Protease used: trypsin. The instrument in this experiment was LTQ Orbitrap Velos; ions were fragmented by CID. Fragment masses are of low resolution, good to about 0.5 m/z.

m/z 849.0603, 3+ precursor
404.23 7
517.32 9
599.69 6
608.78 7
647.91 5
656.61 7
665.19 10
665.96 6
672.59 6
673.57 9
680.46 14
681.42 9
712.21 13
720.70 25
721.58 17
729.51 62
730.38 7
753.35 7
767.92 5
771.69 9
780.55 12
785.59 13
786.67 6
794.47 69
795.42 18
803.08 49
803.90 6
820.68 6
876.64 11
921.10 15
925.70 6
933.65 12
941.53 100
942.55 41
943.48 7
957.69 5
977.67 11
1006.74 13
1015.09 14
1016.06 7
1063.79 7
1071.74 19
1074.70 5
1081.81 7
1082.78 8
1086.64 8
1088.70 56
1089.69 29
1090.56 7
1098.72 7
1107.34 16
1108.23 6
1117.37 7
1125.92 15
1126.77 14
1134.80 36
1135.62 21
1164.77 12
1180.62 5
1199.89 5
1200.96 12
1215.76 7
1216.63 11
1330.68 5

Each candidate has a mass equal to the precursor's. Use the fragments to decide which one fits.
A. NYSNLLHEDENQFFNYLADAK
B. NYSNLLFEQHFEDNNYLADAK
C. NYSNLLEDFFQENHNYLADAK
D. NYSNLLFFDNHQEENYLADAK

A

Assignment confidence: 0.99
Interpreted peaks: {"y_4": 404.23, "y_5": 517.32, "y_6": 680.46, "y_7": 794.47, "y_8": 941.53, "y_9": 1088.70, "y_10": 1216.63, "y_11": 1330.68, "y_15++": 921.10, "y_16++": 977.67, "y_19++": 1134.80, "b_9": 1086.64, "b_10": 1215.76, "b_12++": 729.51, "b_13++": 803.08, "b_14++": 876.64, "b_15++": 933.65, "b_16++": 1015.09, "b_17++": 1071.74, "b_18++": 1107.34, "b_19++": 1164.77, "y_7 isotope": 795.42, "y_8 isotope": 942.55, "y_9 isotope": 1089.69}